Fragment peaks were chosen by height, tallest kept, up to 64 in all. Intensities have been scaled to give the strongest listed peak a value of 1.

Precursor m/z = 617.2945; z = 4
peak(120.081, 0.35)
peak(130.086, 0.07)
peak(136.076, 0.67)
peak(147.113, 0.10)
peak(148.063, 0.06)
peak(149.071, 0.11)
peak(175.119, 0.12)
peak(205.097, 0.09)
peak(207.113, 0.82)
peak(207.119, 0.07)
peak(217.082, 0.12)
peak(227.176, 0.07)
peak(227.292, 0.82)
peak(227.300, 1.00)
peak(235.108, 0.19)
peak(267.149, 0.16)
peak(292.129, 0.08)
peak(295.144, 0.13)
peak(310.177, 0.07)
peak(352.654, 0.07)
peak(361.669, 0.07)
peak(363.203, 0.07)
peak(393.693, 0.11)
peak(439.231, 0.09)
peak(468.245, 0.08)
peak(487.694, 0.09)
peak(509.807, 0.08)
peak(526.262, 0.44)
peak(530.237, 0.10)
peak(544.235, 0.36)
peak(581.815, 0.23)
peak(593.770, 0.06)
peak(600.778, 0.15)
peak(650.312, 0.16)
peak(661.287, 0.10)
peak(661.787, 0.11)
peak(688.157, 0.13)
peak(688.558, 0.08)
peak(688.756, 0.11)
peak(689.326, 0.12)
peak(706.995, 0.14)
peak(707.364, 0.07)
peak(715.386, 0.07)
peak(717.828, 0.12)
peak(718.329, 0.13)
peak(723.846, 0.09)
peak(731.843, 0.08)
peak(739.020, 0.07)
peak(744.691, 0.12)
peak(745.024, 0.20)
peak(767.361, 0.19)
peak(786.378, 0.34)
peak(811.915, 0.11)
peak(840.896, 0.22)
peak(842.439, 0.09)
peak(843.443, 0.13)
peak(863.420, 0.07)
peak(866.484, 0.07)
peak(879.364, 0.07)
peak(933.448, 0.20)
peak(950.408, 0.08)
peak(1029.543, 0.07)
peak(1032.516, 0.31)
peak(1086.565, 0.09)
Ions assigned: 175.119 is y1; 439.231 is y3; 526.262 is y4; 689.326 is y5; 786.378 is y6; 393.693 is y6++; 933.448 is y7; 1032.516 is y8; 706.995 is y17+++; 744.691 is y18+++; 235.108 is b2; 661.287 is b11++; 717.828 is b12++; 767.361 is b13++; 840.896 is b14++; 207.113 is a2; 120.081 is Imm-F; 136.076 is Imm-Y; 661.787 is b11++ isotope; 718.329 is b12++ isotope; 745.024 is y18+++ isotope
Peptide call: AYISM[Oxidation]HSYSQHIVFPYSYTR, almost certain
Modifications: oxidation on M5
Chemical formula: C114H160N28O32S
Calculated mass: 2465.1474 Da
Bond coverage: 10 of 19
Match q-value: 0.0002
Source protein: Carboxypeptidase B2 (CPB2, Q96IY4)
Residues: 305-324
Species: Homo sapiens
Precursor neutral mass: 2465.149 Da
Order not fixed by the main ion series: A1-Y2, S4-H11, Y18-T19

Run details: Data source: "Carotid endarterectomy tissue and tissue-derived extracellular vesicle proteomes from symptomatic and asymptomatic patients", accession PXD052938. The sample material stems from Homo sapiens. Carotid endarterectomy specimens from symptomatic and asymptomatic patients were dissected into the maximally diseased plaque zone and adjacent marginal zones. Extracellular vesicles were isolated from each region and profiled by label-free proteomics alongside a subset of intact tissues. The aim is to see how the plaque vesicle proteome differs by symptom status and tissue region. Protease for the digest: trypsin. MS/MS on Orbitrap Exploris 480, fragmentation by HCD.